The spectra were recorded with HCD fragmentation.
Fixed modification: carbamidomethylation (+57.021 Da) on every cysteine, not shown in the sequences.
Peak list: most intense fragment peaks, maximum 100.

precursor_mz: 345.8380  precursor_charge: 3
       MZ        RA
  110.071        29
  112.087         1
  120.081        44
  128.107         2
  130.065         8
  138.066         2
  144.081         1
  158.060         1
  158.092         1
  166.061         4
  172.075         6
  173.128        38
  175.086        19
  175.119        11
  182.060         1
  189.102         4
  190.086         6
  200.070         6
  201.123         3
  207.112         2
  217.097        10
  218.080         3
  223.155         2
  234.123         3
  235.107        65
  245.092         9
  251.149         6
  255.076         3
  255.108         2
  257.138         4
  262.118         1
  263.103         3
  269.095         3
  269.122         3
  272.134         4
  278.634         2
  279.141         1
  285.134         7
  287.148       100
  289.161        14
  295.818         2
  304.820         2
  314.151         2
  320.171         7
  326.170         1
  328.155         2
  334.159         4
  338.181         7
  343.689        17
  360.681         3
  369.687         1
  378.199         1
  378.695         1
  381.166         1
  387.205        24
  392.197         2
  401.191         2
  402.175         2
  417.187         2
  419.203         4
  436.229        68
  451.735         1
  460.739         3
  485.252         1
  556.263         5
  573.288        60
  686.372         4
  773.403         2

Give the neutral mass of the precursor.
From (m/z − 1.00728) × 3 we get 1034.492 Da.

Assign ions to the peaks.
175.119	y1+ +R
289.161	y2+ +N
436.229	y3+ +F
573.288	y4+ +H
287.148	y4++
686.372	y5+ +I
343.689	y5++
773.403	y6+ +S
387.205	y6++
460.739	y7++ +F
263.103	b2+ +DF
158.092	y1-NH3+
272.134	y2-NH3+
419.203	y3-NH3+
556.263	y4-NH3+
278.634	y4-NH3++
378.199	y6-H2O++
378.695	y6-NH3++
451.735	y7-H2O++
245.092	b2-H2O+
235.107	a2+
173.128	internal SI-CO
201.123	internal SI
223.155	internal IH-CO
234.123	internal FN-CO
251.149	internal IH
257.138	internal HF-CO
262.118	internal FN
285.134	internal HF
320.171	internal SIH-H2O
338.181	internal SIH
485.252	internal FSIH
110.071	immonium H
112.087	immonium R-NH3
120.081	immonium F

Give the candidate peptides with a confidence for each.
DFSIHFNR (0.99)

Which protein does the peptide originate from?
Centrosomal protein of 170 kDa (CEP170, Q5SW79), residues 1563 to 1570; it is shared, with other genes numbering 1.

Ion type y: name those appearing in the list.
y1, y2, y3, y4, y5, y6 and y7.

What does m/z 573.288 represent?
The peak at m/z 573.288 is assigned to y4+, which represents the last 4 residues (HFNR), charge 1+.